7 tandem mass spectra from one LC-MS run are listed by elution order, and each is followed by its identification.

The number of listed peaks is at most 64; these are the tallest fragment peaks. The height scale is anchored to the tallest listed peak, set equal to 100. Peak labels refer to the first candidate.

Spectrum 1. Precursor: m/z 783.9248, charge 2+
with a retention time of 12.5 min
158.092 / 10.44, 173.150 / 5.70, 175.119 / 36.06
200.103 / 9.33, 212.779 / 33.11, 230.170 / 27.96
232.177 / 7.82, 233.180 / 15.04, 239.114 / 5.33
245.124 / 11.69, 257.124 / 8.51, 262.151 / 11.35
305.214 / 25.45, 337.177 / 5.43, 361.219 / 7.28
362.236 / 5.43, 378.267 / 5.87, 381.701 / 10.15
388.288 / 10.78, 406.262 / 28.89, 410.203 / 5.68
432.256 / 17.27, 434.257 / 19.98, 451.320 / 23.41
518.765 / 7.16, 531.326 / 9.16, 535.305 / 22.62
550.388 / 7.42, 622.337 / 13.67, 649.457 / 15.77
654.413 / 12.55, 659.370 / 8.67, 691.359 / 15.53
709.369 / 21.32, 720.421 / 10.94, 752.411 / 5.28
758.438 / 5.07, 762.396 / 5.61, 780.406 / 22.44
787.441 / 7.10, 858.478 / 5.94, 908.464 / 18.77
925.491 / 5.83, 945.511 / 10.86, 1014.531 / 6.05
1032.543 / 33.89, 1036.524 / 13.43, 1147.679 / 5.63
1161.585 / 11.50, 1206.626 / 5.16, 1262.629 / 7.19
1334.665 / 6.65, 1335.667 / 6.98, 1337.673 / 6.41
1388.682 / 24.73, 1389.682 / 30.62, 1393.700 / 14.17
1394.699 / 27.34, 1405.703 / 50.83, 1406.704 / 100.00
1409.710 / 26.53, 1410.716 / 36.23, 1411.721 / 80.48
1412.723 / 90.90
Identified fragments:
175.119,y1
262.151,y2
361.219,y3
432.256,y4
531.326,y5
787.441,y7
858.478,y8
945.511,y9
1032.543,y10
1161.585,y11
406.262,b1
535.305,b2
622.337,b3
709.369,b4
780.406,b5
908.464,b6
1036.524,b7
1206.626,b9
158.092,y1-17
245.124,y2-17
1014.531,y10-18
691.359,b4-18
762.396,b5-18
378.267,a1
752.411,a5
305.214,cleaved tag
Best match: (tmtpro)-TESSAQQVAVSR
P(correct): 99%
Modifications: a TMTpro tag on the N-terminus | Intensity explained: 33%

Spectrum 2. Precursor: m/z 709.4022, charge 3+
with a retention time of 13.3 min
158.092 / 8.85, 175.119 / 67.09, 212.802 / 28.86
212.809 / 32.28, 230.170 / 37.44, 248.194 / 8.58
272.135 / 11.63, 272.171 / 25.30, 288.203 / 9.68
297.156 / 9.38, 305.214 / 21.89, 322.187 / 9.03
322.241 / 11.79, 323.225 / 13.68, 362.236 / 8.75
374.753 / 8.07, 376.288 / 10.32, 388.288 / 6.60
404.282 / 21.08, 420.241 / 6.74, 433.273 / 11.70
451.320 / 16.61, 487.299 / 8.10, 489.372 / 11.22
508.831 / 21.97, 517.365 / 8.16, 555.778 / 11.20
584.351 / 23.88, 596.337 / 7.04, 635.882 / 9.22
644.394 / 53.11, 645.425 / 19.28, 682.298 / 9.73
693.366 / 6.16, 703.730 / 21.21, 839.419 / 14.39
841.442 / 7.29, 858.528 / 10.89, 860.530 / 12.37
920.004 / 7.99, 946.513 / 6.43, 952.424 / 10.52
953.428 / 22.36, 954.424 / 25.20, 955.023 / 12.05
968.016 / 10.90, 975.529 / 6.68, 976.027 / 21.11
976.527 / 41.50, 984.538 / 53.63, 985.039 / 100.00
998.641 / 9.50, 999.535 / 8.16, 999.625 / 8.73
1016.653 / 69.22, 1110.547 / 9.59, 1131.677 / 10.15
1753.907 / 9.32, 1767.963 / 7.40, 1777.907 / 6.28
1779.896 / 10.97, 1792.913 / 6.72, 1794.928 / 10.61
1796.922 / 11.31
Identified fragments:
175.119,y1
288.203,y2
487.299,y4
584.351,y5
1016.653,y6
508.831,y6(2+)
1131.677,y7
644.394,y8(2+)
362.236,b1
433.273,b2
596.337,b3
839.419,b5
1110.547,b7
555.778,b7(2+)
920.004,b11(2+)
158.092,y1-17
999.625,y6-17
635.882,y8-17(2+)
703.730,parent-17(3+)
297.156,internal-PAQ
305.214,cleaved tag
Best match: (tmtpro)-GAYQDRDK(tmtpro)PAQIR
P(correct): 99%
Modifications: a TMTpro tag on the N-terminus and a TMTpro tag on K8 | Intensity explained: 36%

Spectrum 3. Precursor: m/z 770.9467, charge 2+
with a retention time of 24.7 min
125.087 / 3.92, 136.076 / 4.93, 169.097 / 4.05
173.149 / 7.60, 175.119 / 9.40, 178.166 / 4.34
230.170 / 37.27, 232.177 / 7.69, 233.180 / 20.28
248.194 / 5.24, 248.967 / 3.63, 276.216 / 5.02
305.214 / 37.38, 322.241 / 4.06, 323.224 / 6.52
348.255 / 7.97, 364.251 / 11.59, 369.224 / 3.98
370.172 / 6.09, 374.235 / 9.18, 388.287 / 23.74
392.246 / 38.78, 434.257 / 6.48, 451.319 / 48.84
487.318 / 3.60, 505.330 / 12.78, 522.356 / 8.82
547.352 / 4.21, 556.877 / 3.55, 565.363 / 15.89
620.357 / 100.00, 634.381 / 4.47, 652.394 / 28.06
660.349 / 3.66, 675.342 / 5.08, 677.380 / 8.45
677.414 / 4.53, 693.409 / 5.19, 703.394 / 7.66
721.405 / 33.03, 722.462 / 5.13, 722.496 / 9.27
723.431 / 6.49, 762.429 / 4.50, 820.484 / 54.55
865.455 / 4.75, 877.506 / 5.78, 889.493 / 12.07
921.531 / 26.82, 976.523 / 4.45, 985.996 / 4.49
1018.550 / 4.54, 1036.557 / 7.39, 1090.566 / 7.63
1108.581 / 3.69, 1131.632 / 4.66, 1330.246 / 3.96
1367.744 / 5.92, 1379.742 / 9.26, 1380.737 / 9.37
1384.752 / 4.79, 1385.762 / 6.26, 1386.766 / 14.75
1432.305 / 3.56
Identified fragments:
451.319,y1
565.363,y2
652.394,y3
723.431,y4
820.484,y5
921.531,y6
1036.557,y7
392.246,b1
505.330,b2
620.357,b3
721.405,b4
889.493,b6
976.523,b7
1090.566,b8
547.352,y2-18
634.381,y3-18
1018.550,y7-18
1131.632,y8-18
487.318,b2-18
703.394,b4-18
364.251,a1
693.409,a4
762.429,parent-17(2+)
169.097,internal-PA
370.172,internal-PASN
305.214,cleaved tag
Best match: (tmtpro)-SLDTPASNK(tmtpro)
P(correct): 99%
Modifications: a TMTpro tag on the N-terminus and a TMTpro tag on K9 | Intensity explained: 63%

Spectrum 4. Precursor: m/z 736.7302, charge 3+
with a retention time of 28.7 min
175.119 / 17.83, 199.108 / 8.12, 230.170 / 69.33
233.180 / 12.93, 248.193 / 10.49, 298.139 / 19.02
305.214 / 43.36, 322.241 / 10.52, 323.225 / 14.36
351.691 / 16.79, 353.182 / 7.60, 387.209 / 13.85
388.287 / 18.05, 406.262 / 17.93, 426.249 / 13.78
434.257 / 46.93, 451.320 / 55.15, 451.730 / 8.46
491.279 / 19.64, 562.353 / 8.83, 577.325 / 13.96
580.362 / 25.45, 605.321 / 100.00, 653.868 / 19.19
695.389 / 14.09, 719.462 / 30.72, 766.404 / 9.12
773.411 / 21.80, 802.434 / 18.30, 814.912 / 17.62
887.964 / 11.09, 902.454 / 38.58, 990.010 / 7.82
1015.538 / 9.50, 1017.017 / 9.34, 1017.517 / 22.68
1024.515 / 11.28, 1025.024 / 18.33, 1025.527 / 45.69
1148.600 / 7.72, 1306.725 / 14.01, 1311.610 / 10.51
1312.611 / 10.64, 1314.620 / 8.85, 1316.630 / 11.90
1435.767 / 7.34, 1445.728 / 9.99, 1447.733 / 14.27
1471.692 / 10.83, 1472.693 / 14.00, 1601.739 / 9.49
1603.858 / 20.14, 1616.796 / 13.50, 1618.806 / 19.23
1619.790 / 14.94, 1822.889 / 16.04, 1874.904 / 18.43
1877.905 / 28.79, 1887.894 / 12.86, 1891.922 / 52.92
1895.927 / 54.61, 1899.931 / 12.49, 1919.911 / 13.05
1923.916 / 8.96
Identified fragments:
451.320,y1
580.362,y2
695.389,y3
426.249,y4(2+)
1306.725,y8
653.868,y8(2+)
1435.767,y9
1603.858,y11
802.434,y11(2+)
887.964,y13(2+)
434.257,b1
491.279,b2
605.321,b3
773.411,b5
902.454,b6
1015.538,b7
814.912,b12(2+)
562.353,y2-18
406.262,a1
577.325,a3
298.139,internal-PAE
305.214,cleaved tag
Best match: (tmtpro)-EGNPAEINVERDEK(tmtpro)
P(correct): 99%
Modifications: a TMTpro tag on the N-terminus and a TMTpro tag on K14 | Intensity explained: 43%

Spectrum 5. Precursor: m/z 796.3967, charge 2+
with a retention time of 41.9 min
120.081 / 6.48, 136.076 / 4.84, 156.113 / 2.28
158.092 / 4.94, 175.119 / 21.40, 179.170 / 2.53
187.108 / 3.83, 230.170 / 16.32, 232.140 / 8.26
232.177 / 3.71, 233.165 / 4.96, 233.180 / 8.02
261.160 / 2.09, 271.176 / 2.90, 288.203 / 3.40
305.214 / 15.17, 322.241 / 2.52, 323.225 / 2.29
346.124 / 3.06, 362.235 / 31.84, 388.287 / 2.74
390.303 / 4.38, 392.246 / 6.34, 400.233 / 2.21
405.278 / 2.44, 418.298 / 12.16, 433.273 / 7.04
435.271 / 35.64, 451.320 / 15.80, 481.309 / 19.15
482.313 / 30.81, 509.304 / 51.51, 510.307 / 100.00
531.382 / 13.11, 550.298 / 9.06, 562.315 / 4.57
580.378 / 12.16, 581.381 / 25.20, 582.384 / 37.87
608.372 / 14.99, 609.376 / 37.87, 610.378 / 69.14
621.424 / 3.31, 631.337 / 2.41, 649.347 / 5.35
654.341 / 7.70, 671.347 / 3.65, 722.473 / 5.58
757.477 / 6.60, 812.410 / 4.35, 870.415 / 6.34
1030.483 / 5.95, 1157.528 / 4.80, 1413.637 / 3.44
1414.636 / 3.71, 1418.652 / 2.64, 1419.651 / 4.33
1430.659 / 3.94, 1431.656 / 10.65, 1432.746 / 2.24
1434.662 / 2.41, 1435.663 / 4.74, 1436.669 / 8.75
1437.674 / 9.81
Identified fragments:
175.119,y1
288.203,y2
435.271,y3
550.298,y4
1030.483,y8
433.273,b1
562.315,b2
649.347,b3
812.410,b4
1157.528,b7
158.092,y1-17
271.176,y2-17
631.337,b3-18
405.278,a1
120.081,imm. F
136.076,imm. Y
305.214,cleaved tag
Best match: (tmtpro)-QESYTEDFIR
P(correct): 99%
Modifications: a TMTpro tag on the N-terminus | Intensity explained: 18%

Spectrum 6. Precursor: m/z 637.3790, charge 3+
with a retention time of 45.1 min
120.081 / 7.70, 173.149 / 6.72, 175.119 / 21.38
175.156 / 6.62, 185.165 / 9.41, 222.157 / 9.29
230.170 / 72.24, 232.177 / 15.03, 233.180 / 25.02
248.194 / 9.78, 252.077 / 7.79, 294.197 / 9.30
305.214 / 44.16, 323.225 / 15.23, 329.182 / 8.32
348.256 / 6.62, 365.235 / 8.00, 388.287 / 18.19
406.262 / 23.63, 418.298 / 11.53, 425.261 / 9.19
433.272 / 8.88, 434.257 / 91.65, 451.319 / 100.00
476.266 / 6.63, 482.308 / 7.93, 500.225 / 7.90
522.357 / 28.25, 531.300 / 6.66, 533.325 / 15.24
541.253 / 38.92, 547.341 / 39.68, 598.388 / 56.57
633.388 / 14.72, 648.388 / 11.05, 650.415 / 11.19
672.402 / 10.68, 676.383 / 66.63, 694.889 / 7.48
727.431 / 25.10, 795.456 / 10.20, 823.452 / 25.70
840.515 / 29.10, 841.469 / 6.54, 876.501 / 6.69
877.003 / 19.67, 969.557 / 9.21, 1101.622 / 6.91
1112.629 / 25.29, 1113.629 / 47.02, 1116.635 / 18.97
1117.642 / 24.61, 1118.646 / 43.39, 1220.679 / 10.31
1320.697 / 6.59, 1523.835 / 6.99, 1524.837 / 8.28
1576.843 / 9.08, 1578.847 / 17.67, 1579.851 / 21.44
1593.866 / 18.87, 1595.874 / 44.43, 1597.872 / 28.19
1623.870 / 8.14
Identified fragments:
451.319,y1
522.357,y2
650.415,y3
418.298,b1
533.325,b2
694.889,b9(2+)
633.388,y3-17
672.402,b3-17
305.214,cleaved tag
Best match: (tmtpro)-LDRLEETVQAK(tmtpro)
P(correct): 90%
Modifications: a TMTpro tag on the N-terminus and a TMTpro tag on K11 | Intensity explained: 18%

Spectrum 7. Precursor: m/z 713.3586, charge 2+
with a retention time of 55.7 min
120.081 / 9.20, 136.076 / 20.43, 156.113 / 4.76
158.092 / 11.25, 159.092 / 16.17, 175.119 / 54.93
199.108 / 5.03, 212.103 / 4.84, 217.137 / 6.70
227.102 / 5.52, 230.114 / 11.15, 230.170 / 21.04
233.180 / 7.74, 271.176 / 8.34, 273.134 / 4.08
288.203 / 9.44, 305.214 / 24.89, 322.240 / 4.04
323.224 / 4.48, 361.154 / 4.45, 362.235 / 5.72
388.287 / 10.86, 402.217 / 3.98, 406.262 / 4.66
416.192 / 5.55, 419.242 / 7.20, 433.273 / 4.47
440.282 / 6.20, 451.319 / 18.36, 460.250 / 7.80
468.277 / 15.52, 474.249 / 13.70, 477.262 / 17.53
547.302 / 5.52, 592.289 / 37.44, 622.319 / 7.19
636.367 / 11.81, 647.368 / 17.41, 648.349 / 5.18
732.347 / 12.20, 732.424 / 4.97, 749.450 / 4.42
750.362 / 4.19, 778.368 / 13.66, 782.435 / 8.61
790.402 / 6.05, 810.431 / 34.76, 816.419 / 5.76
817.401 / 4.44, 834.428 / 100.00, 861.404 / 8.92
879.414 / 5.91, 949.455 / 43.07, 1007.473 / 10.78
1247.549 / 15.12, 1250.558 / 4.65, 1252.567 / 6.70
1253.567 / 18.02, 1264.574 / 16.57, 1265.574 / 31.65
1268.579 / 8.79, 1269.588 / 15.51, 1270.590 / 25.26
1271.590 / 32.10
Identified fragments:
175.119,y1
288.203,y2
419.242,y3
547.302,y4
648.349,y5
834.428,y6
949.455,y7
362.235,b1
477.262,b2
592.289,b3
778.368,b4
879.414,b5
1007.473,b6
158.092,y1-17
271.176,y2-17
402.217,y3-17
816.419,y6-18
817.401,y6-17
861.404,b5-18
212.103,internal-TQ-18
230.114,internal-TQ
361.154,internal-TQM
416.192,internal-WTQ
159.092,imm. W
305.214,cleaved tag
Best match: (tmtpro)-GDDWTQMLR
P(correct): 99%
Modifications: a TMTpro tag on the N-terminus | Intensity explained: 48%

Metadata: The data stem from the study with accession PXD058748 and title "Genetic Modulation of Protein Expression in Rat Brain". Sample organism: Rattus norvegicus. Recorded for this sample: material: whole brain. Proteolysis was carried out with trypsin. The fragmentation method was HCD, and the measurements were made on Orbitrap Fusion.